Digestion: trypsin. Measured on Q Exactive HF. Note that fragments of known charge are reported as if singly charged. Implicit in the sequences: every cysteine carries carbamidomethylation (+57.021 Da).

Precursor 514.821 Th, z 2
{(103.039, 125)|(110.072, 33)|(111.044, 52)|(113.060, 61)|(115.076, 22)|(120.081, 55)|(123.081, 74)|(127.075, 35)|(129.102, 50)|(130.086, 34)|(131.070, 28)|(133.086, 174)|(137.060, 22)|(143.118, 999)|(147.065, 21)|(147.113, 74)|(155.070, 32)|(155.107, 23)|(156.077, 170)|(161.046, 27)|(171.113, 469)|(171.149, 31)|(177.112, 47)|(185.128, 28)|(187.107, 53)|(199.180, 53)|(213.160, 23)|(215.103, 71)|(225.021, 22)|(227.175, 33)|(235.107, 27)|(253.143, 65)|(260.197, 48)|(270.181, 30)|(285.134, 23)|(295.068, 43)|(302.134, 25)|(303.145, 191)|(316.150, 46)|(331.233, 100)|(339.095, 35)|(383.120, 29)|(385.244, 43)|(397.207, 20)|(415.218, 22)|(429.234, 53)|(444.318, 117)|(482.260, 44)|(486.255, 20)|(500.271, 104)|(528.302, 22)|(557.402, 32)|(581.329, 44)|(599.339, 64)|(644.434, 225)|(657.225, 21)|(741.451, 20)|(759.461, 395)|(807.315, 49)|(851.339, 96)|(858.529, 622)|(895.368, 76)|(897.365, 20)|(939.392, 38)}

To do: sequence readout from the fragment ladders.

Given a precursor m/z of 514.821 and a charge of 2+, the neutral mass equals 1027.627 Da.

y series | from C-terminus | start H2O + H+ (19.018):
y1 147.113: +128.095 = K
y2 260.197: +113.084 = L/I
y3 331.233: +71.036 = A
y4 444.318: +113.085 = L/I
y5 557.402: +113.084 = L/I
y6 644.434: +87.032 = S
y7 759.461: +115.027 = D
y8 858.529: +99.068 = V
Taking the last y ion from MH+ leaves 170.11 = possibly A + V, or G + L/I (order not shown)

b series | from N-terminus | start H+ (1.007):
b2 171.113: +170.106 = possibly A + V, or G + L/I (order not shown)
b3 270.181: +99.068 = V

That gives {170.106}VDSLLALK; these steps do not settle the rest. Leu and Ile weigh the same, so both are written L.

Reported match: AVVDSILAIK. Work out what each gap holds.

Gap 170.106 -> AV (170.106)
Its calculated mass is 1027.628 Da, and the precursor gives 1027.627.

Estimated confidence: 0.99
Peak labels:
129.102	y1-H2O
130.086	y1-NH3
143.118	a2
147.113	y1
171.113	b2
185.128	int. LA
187.107	int. VD-CO
199.180	int. IL-CO
215.103	int. VD
227.175	int. IL
260.197	y2
270.181	b3
302.134	int. VDS
316.150	int. DSI
331.233	y3
385.244	int. SILA
415.218	int. VDSI
429.234	int. DSIL
444.318	y4
557.402	y5
644.434	y6
741.451	y7-H2O
759.461	y7
858.529	y8